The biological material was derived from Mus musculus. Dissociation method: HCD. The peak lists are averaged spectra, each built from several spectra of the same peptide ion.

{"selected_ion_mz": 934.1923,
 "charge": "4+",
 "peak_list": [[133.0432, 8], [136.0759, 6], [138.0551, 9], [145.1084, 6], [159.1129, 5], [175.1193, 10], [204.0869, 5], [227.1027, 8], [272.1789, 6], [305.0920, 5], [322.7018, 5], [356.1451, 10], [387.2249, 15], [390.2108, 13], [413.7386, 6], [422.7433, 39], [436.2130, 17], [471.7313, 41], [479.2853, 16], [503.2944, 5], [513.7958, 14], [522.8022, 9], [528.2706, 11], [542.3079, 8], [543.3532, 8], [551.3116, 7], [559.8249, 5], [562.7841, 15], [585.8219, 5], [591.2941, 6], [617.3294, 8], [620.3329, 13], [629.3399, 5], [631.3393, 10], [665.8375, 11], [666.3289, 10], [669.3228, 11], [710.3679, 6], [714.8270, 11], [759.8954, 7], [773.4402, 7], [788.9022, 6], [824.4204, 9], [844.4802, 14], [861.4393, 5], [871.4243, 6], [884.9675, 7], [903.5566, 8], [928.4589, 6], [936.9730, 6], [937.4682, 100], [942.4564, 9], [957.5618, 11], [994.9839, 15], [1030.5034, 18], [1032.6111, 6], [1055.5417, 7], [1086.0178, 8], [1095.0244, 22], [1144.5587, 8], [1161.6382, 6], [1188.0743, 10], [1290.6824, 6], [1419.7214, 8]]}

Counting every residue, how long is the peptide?
29 residues long.

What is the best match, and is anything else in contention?
(+144.10)-K(+144.10)GS(+79.97)TEALSGC(+57.02)SVEADPEEVEEEEK(+144.10)QISQR, 95%

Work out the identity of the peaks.
y14^2+ (937.4682), b6^2+ (471.7313), b6-H3PO4^2+ (422.7433), y17^2+ (1095.0244), y16^2+ (1030.5034), b5^2+ (436.2130), b7-H3PO4^2+ (479.2853), b5-H3PO4^2+ (387.2249), b8-H2O^2+ (562.7841), y15^2+ (994.9839), b6-H3PO4 (844.4802), y3 (390.2108), b7^2+ (528.2706), b11-H2O^2+ (714.8270), b7-H3PO4 (957.5618), internal PEE (356.1451), y1 (175.1193), y19^2+ (1188.0743), y12^2+ (824.4204), b6 (942.4564), b8-H3PO4^2+ (522.8022), b3-H3PO4 (543.3532), y6 (903.5566), y17-H2O^2+ (1086.0178), y18^2+ (1144.5587), imm(C(cam)) (133.0432), internal PE (227.1027), y10 (1419.7214), b7 (1055.5417), b9-H3PO4^2+ (551.3116), b5-H3PO4 (773.4402), y11^2+ (759.8954), y10^2+ (710.3679), intact tag (145.1084), b5 (871.4243), b9-H2O^2+ (591.2941), y8 (1161.6382), b3-H3PO4^2+ (272.1789), b13-H3PO4^2+ (788.9022), y14-H2O^2+ (928.4589), y9 (1290.6824), y4 (503.2944), b4-H3PO4^2+ (322.7018), internal SGC(+57.02) (305.0920)